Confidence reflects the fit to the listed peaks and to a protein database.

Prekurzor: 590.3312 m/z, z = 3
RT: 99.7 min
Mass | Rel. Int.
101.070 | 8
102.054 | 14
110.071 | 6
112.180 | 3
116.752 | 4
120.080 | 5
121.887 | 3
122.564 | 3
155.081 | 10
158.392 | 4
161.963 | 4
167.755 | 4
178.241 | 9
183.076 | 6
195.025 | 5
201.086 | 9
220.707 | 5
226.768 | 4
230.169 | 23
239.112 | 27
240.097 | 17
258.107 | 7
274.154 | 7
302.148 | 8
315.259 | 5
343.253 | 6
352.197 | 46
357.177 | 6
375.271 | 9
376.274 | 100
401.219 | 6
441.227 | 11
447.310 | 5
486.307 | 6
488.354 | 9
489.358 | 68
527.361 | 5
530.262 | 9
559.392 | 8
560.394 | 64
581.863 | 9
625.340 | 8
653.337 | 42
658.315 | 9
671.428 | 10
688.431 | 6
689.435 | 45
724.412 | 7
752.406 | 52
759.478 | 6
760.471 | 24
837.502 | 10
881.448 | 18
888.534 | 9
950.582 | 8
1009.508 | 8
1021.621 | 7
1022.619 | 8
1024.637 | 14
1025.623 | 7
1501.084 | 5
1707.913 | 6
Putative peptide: THLPGFVEQAEALK[+229.1629] 0.99
Mods: a TMT 6/10/11-plex tag on K14; Molecular formula: C78[13C]4H130N19[15N]O23; Calculated mass: 1767.9722 Da; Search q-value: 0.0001; From protein: Peroxiredoxin-5 (A0ABI7YRC6); Residues: 49-62; Organism: Felis catus; Neutral mass: 1767.972 Da; Order not fixed by the main ion series: T1-H2, P4-F6
Annotated peaks:
101.070: imm. Q
102.054: imm. E
110.071: imm. H
120.080: imm. F
155.081: internal PG
183.076: internal AE-H2O
201.086: internal AE
230.169: tag ion
239.112: b2
240.097: internal EQ-H2O
258.107: internal EQ
302.148: internal PGF
352.197: b3
357.177: internal VEQ
376.274: y1
401.219: internal PGFV
441.227: b8++
489.358: y2
530.262: internal PGFVE
560.394: y3
625.340: a6
653.337: b6
658.315: internal PGFVEQ
671.428: y4-H2O
689.435: y4
724.412: a7
752.406: b7
760.471: y5
881.448: b8
888.534: y6
1009.508: b9

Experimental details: Material from Felis catus was analysed. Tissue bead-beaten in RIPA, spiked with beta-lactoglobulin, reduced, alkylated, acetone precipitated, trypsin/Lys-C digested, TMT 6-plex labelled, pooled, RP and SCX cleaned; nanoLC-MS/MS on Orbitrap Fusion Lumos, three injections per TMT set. Sample details: material: kidney medulla. Digestion protease: trypsin. Spectrometer: Orbitrap Fusion Lumos.